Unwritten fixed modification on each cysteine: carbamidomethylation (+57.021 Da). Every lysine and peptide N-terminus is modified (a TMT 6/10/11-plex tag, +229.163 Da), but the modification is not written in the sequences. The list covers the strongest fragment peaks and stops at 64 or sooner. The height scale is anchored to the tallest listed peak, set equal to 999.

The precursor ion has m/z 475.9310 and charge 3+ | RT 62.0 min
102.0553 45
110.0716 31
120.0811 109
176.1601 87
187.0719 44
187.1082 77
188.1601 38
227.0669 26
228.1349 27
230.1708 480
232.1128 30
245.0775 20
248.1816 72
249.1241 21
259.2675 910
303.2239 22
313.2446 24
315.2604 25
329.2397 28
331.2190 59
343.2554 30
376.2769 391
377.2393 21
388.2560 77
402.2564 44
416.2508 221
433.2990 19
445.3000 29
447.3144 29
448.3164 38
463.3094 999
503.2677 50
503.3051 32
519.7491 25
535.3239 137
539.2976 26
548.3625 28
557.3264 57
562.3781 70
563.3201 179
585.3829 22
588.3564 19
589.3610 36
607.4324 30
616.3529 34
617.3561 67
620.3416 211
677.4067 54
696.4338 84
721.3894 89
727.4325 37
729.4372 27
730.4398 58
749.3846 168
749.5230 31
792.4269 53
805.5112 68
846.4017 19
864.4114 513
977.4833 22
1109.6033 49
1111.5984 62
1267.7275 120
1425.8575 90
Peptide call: WFGEDVSK
Chance of being right: 0.99
Modifications: only the fixed ones
Calculated monoisotopic mass: 1424.7706 Da
Mass error: +0.4 ppm
Share of listed intensity explained: 60%
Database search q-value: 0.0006
Source protein: L-cystine-binding protein TcyA (tcyA, P42199)
Position in protein: 261-268
Observed mass: 1424.771 Da
Residues whose order the peaks leave open: none
Interpreted peaks: {"102.06": "immonium E", "120.08": "immonium F", "187.07": "internal-GE", "187.11": "internal-VS", "227.07": "internal-ED-H2O", "230.17": "whole tag", "245.08": "internal-ED", "376.28": "y1", "388.26": "a1", "416.25": "b1", "445.30": "y2-H2O", "463.31": "y2", "535.32": "a2", "562.38": "y3", "563.32": "b2", "620.34": "b3", "677.41": "y4", "721.39": "a4", "749.38": "b4", "846.40": "b5-H2O", "864.41": "b5"}
Looks chimeric with: GESILFTAK, charge 3, m/z 475.29; its peaks: y2 447.31, b3 503.27, y3 548.36, b4 616.35, b5 729.44

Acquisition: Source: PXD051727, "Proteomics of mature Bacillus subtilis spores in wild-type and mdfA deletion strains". Derived from Bacillus subtilis PY79. Sample conditions: strain: PY79; material: mature spores; extract: high pH reversed-phase peptide fraction; fraction: 5. Proteins were subjected to digestion with trypsin. Mass spectrometer: Orbitrap Fusion.